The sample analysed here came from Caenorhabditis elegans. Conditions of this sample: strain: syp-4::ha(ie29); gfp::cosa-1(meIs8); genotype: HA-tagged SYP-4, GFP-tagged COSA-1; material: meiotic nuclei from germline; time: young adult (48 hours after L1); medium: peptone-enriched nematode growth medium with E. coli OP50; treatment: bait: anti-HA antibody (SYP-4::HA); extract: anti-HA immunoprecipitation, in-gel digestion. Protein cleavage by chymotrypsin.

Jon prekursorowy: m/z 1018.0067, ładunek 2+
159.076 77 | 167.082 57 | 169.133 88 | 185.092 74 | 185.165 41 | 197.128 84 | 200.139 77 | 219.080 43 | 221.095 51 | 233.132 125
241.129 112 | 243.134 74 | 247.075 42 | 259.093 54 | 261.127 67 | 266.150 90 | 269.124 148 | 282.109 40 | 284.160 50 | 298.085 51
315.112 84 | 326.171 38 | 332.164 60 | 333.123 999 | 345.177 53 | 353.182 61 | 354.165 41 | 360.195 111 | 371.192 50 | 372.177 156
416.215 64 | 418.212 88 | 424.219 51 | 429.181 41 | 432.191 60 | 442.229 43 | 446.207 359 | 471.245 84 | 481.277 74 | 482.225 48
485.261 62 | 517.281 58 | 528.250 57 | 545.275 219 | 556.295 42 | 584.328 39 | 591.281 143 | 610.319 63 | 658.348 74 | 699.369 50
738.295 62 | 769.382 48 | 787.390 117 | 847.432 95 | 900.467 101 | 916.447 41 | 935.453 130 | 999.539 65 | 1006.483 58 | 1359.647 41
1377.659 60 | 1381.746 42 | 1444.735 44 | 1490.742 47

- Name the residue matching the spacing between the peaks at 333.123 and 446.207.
  Subtraction gives 113.084, which matches the residue mass of leucine or isoleucine (L/I) (113.084).

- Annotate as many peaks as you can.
  159.076 -> int. SA | 167.082 -> int. PS-H2O | 185.092 -> int. PS | 200.139 -> int. AK | 219.080 -> int. AM[Oxidation] | 221.095 -> y2 | 233.132 -> int. M[Oxidation]I-CO | 243.134 -> int. IE | 259.093 -> int. EE | 261.127 -> int. M[Oxidation]I | 266.150 -> int. PSV-H2O | 269.124 -> b3-CH4SO | 284.160 -> int. PSV | 315.112 -> b3-H2O | 332.164 -> int. AM[Oxidation]I | 333.123 -> b3 | 345.177 -> int. KTD | 354.165 -> int. IEE-H2O | 360.195 -> int. M[Oxidation]IV | 371.192 -> int. PSVS | 372.177 -> int. IEE | 416.215 -> int. AKTD | 418.212 -> a4 | 429.181 -> b4-NH3 | 442.229 -> int. KTDP | 446.207 -> b4 | 471.245 -> int. VIEE | 481.277 -> b5-CH4SO | 485.261 -> int. IEEL | 517.281 -> a5 | 528.250 -> b5-NH3 | 545.275 -> b5 | 591.281 -> y6 | 916.447 -> b8 | 935.453 -> y9 | 1006.483 -> y10 | 1359.647 -> y13-H2O | 1377.659 -> y13 | 1444.735 -> b13 | 1490.742 -> y14

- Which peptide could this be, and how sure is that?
  NAM[Oxidation]IVIEELAKTDPSVSAM, probability 0.99